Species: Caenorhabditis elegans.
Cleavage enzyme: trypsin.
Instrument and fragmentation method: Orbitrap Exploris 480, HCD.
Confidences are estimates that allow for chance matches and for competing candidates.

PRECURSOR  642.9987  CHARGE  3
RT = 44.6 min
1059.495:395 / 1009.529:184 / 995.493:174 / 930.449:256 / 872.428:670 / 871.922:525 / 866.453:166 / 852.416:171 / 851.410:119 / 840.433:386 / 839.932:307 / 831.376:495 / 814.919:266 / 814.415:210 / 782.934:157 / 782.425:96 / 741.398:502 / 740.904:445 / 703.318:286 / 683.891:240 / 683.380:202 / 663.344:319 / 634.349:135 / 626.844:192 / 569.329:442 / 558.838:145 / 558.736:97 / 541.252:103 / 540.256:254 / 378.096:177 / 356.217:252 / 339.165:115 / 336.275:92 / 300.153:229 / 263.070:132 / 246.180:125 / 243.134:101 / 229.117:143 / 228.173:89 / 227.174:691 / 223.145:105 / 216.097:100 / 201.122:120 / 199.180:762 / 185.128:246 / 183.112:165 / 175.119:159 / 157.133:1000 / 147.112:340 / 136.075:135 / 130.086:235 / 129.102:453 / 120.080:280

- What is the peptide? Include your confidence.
  ALDM(ox)DLDAPLRPDEIVK
ID confidence: 0.99
Close rivals: -

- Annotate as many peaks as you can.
  147.112: y(1)+
246.180: y(2)+
569.329: y(10)++
626.844: y(11)++
683.380: y(12)++
740.904: y(13)++
814.415: y(14)++
871.922: y(15)++
185.128: b(2)+
300.153: b(3)+
129.102: y(1)-H2O+
130.086: y(1)-NH3+
839.932: y(15)-CH4SO++
157.133: a(2)+
378.096: int. DM(ox)D
814.919: y(14)++ isotope
840.433: y(15)-CH4SO++ isotope
872.428: y(15)++ isotope

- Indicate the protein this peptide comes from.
  AP-3 complex subunit delta (apd-3, O16637), residues 847 to 863.

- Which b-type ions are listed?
  b2 and b3.

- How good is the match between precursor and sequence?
  Theoretical m/z 642.9996; mass error -1.3 ppm.